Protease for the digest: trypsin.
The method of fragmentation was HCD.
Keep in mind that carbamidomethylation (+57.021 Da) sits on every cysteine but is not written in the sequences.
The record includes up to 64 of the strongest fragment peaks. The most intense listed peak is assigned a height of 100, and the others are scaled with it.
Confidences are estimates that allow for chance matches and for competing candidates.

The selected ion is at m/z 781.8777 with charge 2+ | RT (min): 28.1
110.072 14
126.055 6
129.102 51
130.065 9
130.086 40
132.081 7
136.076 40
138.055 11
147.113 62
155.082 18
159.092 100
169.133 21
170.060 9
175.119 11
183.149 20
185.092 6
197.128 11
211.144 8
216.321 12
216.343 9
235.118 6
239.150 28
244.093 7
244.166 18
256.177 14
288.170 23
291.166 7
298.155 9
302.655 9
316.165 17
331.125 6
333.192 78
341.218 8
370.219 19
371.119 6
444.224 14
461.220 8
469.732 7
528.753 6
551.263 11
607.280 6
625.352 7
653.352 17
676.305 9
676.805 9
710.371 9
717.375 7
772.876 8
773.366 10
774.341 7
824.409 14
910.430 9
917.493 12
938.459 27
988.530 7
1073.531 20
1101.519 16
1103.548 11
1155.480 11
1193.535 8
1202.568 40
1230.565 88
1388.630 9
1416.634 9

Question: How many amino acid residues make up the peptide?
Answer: Its length is 12 residues.

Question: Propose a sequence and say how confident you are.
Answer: {"VRNPWGNNYEWK": 0.99}

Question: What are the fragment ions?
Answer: 129.102 (y1-H2O) | 130.086 (y1-NH3) | 136.076 (immonium Y) | 147.113 (y1) | 159.092 (immonium W) | 239.150 (b2-NH3) | 256.177 (b2) | 316.165 (y2-NH3) | 333.192 (y2) | 370.219 (b3) | 444.224 (y3-H2O) | 461.220 (b8-NH3 2+) | 469.732 (b8 2+) | 551.263 (b9 2+) | 625.352 (a5) | 653.352 (b5) | 710.371 (b6) | 772.876 (parent-H2O 2+) | 773.366 (parent-NH3 2+) | 824.409 (b7) | 938.459 (b8) | 1073.531 (a9) | 1101.519 (b9) | 1193.535 (y9) | 1202.568 (a10) | 1230.565 (b10) | 1416.634 (b11)

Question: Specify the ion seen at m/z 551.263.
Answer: Identity of m/z 551.263: b9 2+ - the first 9 residues (VRNPWGNNY), charge 2+.

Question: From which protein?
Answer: Calpain (EmuJ_000719700, A0A068YBR8), residues 330 to 341.

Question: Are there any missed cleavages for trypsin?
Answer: Missed cleavage count: 1; located after R2.

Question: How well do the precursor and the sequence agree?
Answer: The mass error is -1.1 ppm, as the calculated m/z is 781.8786.